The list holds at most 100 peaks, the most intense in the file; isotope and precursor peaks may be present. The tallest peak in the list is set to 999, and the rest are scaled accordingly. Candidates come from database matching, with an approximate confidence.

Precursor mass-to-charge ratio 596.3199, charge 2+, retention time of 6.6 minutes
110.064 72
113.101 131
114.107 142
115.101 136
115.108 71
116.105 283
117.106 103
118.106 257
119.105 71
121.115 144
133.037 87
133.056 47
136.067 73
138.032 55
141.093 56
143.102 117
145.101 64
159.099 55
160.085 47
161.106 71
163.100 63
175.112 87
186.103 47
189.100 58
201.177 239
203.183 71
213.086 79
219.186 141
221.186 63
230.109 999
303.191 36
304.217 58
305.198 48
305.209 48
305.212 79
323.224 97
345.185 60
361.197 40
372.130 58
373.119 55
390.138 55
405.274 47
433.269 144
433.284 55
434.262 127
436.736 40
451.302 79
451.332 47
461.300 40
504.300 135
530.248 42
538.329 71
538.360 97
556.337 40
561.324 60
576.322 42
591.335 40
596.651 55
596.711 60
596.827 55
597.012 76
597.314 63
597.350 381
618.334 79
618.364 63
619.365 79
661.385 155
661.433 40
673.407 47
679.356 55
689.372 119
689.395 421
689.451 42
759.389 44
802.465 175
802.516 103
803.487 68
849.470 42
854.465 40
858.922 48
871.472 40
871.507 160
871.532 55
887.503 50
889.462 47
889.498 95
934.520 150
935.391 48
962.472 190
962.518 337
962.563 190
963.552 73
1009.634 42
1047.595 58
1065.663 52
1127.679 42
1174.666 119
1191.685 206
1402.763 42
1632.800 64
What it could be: {"[+304.2054]-QAGGALC[+57.0215]PN": "almost certain, 98%"}
Modifications: an iTRAQ 8-plex tag on the N-terminus and carbamidomethylation on C7 | Monoisotopic mass: 1190.6021 Da | Precursor mass error: +19.4 ppm | Explained intensity: 39% | Cleavages seen: 7 of 8 | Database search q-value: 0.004 | Specificity: one end was not made by the enzyme | Stretches of unproven order: P8-N9
Annotation:
| m/z | ion |
|---|---|
| 114.107 | reporter |
| 115.108 | reporter |
| 116.105 | reporter |
| 117.106 | reporter |
| 118.106 | reporter |
| 119.105 | reporter |
| 121.115 | reporter |
| 213.086 | y2-NH3 |
| 230.109 | y2 |
| 305.209 | cleaved tag |
| 372.130 | y3-H2O |
| 373.119 | y3-NH3 |
| 390.138 | y3 |
| 405.274 | a1 |
| 433.269 | b1 |
| 504.300 | b2 |
| 561.324 | b3 |
| 618.334 | b4 |
| 661.385 | a5 |
| 689.395 | b5 |
| 802.465 | b6 |
| 962.518 | b7 |

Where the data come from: Source organism: Arachis hypogaea. Conditions of this sample: run type: fraction series; material: shell; extract: high-pH reversed-phase peptide fraction; itraq channels: mixed treatment conditions. Proteins were cut into peptides with trypsin. Acquisition was done on TripleTOF 5600.